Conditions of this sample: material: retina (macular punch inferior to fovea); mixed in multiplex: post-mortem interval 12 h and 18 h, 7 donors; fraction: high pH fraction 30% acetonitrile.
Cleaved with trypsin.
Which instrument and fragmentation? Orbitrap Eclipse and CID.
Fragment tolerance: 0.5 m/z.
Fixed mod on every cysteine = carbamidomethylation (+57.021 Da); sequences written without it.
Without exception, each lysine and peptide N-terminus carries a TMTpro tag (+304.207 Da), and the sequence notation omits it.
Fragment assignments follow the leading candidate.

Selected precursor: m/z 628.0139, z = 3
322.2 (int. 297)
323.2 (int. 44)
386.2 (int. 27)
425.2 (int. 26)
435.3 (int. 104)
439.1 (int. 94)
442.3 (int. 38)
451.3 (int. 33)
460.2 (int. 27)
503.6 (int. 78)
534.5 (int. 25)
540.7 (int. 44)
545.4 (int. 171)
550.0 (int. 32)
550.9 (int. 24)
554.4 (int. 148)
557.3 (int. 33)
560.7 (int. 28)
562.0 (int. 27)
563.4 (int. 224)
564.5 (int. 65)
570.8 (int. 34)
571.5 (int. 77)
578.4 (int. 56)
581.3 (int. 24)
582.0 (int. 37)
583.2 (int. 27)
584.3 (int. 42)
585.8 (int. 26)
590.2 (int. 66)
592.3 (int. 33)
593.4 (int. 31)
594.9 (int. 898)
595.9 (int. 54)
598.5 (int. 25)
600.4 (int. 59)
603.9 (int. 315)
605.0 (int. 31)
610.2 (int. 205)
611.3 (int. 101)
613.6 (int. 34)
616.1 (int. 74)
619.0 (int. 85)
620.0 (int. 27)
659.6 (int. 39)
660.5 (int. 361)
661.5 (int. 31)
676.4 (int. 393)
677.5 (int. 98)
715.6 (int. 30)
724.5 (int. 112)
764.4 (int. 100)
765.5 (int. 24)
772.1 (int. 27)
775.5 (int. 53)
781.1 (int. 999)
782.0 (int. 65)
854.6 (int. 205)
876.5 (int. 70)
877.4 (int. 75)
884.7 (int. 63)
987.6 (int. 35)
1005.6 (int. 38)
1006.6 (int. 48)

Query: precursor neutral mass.
1881.020 Da, obtained as 3 × (m/z − 1.00728).

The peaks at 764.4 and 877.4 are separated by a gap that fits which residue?
The match is leucine or isoleucine (L/I): gap 113.0, residue mass 113.1.

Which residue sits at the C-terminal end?
Residue: arginine (R).

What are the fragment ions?
322.2 = y(2); 435.3 = y(3); 439.1 = y(7)^2+ or b(5)^2+; 545.4 = b(7)-18^2+ or y(4)-18; 554.4 = b(7)^2+; 563.4 = y(4); 564.5 = y(4) isotope; 594.9 = b(8)-18^2+; 603.9 = b(8)^2+; 660.5 = b(9)^2+; 676.4 = y(5); 677.5 = y(5) isotope; 724.5 = b(10)^2+; 764.4 = b(4); 765.5 = b(4) isotope; 775.5 = y(6); 781.1 = b(11)^2+; 854.6 = b(12)^2+; 876.5 = y(7); 877.4 = b(5); 1005.6 = y(8); 1006.6 = b(6)

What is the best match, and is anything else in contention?
* TQDDIETVLQLFR [very strong, 99%]